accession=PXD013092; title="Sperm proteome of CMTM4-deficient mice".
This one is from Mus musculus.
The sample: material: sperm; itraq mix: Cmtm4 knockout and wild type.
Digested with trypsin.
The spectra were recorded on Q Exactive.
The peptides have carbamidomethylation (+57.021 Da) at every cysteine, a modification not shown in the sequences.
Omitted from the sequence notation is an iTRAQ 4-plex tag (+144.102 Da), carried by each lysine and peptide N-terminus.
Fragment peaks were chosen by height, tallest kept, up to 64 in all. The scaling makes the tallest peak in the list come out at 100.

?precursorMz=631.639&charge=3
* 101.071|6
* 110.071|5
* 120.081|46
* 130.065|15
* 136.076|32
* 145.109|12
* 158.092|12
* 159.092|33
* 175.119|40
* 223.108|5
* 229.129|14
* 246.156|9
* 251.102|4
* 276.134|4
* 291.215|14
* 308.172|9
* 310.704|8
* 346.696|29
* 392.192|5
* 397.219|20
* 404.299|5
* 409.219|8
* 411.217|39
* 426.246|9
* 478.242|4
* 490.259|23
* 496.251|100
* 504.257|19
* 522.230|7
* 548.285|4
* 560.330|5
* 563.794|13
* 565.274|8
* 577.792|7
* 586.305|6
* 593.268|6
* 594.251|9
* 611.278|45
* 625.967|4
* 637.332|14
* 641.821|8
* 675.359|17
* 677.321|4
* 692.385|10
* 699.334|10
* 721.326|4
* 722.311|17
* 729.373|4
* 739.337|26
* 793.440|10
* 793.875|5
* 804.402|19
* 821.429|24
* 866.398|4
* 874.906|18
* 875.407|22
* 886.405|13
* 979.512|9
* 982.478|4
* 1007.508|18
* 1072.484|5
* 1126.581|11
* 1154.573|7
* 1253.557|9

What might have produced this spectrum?
YLRDEWFQN[+0.9840]SYAR
Confidence in the match: near certain, 99%
Next best: n/a

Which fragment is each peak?
imm. Q 101.071
imm. F 120.081
imm. Y 136.076
tag ion 145.109
y1-17 158.092
imm. W 159.092
y1 175.119
int SY-28 223.108
y2-17 229.129
y2 246.156
int SY 251.102
int FQ 276.134
b1 308.172
b4^2+ 346.696
y3-17 392.192
y3 409.219
b5^2+ 411.217
y4-18 478.242
y4 496.251
b6^2+ 504.257
b3-17 560.330
b7^2+ 577.792
y5-18 593.268
y5-17 594.251
y5 611.278
prec-17^3+ 625.967
b8^2+ 641.821
b4-17 675.359
b4 692.385
b9^2+ 699.334
y6-18 721.326
y6-17 722.311
y6 739.337
b5-17 804.402
b5 821.429
y7 886.405
a6 979.512
b6 1007.508
y8 1072.484
a7 1126.581
b7 1154.573

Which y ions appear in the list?
y1, y2, y3, y4, y5, y6, y7 and y8.

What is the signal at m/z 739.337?
The ion observed at m/z 739.337 is y6. It represents the last 6 residues (QNSYAR), charge 1+.

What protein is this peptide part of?
Tektin-4 (Tekt4, Q149S1), residues 51 to 63.